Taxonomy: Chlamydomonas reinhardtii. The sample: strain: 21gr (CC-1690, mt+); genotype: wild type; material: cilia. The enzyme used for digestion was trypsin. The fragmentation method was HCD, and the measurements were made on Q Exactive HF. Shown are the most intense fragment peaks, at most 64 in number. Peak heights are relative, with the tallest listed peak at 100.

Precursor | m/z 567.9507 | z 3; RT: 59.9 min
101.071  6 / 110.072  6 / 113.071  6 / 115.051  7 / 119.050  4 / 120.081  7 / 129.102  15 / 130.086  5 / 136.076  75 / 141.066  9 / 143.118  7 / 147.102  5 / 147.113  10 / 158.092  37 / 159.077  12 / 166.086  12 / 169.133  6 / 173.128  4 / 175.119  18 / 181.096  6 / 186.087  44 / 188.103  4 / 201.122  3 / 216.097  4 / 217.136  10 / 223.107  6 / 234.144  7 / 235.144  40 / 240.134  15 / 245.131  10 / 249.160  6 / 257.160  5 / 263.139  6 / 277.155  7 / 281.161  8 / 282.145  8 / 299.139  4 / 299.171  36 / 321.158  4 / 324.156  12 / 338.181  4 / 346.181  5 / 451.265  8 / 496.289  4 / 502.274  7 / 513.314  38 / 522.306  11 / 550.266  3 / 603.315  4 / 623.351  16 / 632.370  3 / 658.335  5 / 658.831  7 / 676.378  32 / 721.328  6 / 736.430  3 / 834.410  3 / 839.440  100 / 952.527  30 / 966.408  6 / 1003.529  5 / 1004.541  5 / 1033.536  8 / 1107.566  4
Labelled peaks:
110.072  immonium H
115.051  b2
136.076  immonium Y
158.092  y1-NH3
175.119  y1
186.087  int. GGA
216.097  int. GGT
321.158  y2-NH3
338.181  y2
451.265  y3
522.306  y4
623.351  y5
736.430  y6
966.408  b13
1033.536  y10-NH3
1107.566  y11
Assignment: GGGGTAGHGGAADLTALYR, 90%
Modifications: none
Molecular formula: C71H112N24O25
Share of listed intensity explained: 31%
Bond coverage: 8 of 18
Source protein: Nephrocystin 3-like N-terminal domain-containing protein (CHLRE_04g222000v5, A0A2K3DUD7)
Organism: Chlamydomonas reinhardtii
Measured neutral mass: 1700.830 Da